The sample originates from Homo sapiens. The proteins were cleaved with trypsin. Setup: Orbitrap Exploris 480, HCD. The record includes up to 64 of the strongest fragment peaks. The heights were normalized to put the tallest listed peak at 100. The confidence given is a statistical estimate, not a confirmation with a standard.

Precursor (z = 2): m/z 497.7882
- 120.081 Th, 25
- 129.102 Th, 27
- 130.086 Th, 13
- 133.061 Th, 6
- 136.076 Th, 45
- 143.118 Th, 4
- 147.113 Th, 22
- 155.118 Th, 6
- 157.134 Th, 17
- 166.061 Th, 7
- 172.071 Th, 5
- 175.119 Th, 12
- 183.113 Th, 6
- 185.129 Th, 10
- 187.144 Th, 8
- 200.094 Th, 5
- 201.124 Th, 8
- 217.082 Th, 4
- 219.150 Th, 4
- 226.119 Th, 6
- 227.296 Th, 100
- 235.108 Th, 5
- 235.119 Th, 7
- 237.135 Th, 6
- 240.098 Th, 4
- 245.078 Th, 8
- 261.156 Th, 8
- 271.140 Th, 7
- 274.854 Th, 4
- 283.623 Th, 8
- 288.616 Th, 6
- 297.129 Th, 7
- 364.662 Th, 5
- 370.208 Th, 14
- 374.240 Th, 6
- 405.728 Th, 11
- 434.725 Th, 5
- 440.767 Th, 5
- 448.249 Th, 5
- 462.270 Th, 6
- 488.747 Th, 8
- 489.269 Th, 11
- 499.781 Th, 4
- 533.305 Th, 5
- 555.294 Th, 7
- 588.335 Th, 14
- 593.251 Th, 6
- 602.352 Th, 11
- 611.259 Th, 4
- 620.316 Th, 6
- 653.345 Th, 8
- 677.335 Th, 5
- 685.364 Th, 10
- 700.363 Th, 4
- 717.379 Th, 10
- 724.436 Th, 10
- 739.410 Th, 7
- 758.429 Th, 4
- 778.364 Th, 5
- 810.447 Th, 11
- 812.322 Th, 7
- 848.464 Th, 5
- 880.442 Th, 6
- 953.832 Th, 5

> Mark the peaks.
* 147.113 = y1 +K
* 724.436 = y6
* 440.767 = y8++ +GV
* 172.071 = b2 +NG
* 271.140 = b3 +V
* 370.208 = b4 +V
* 848.464 = b8
* 129.102 = y1-H2O
* 130.086 = y1-NH3

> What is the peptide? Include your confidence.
{"NGVVHLIDK": "confident"}

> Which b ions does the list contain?
b2, b3, b4 and b8.

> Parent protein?
Transforming growth factor-beta-induced protein ig-h3 (TGFBI, Q15582), residues 226 to 234.

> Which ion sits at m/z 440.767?
mz=440.767; ion=y8++; description=the last 8 residues (GVVHLIDK), charge 2+

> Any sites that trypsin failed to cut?
None were missed.